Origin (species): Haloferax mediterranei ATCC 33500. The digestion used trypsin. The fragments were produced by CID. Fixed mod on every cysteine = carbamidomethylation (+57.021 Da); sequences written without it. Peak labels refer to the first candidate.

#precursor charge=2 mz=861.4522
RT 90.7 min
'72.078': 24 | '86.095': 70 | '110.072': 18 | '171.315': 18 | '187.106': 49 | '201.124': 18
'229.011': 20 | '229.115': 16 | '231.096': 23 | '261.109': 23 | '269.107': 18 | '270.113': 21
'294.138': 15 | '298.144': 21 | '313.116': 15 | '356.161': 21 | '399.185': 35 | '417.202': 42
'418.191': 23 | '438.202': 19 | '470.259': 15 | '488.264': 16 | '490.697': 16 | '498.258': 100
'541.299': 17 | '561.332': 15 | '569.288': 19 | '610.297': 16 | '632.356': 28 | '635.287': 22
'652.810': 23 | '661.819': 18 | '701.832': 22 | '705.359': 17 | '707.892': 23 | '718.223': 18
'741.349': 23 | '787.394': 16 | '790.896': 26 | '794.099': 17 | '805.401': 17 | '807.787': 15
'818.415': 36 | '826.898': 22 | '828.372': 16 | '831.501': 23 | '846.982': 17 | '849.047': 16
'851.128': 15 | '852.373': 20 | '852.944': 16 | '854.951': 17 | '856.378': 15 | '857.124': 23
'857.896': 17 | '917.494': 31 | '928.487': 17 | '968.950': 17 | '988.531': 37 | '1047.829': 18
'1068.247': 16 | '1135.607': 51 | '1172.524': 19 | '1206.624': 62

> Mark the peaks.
{"561.332": "y5", "632.356": "y6", "818.415": "y8", "917.494": "y9", "988.531": "y10", "1135.607": "y11", "1206.624": "y12", "187.106": "b2", "417.202": "b4", "805.401": "b8", "298.144": "b3-H2O", "399.185": "b4-H2O", "498.258": "b5-H2O", "569.288": "b6-H2O", "787.394": "b8-H2O", "852.944": "parent-NH3^2", "201.124": "internal TV", "231.096": "internal ET", "72.078": "imm(V)", "86.095": "imm(L/I)"}

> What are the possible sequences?
SVETVAFAVDAAEATIK
Assignment confidence: firm, 99%

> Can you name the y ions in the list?
y5, y6, y8, y9, y10, y11 and y12.

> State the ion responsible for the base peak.
At m/z 498.258 the ion is b5-H2O, which denotes the first 5 residues (SVETV), charge 1+ after loss of water.

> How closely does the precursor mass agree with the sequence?
m/z (calc) = 861.4514; error = +0.9 ppm.

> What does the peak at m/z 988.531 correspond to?
The peak at m/z 988.531 belongs to y10, i.e. the last 10 residues (AVDAAEATIK), charge 1+.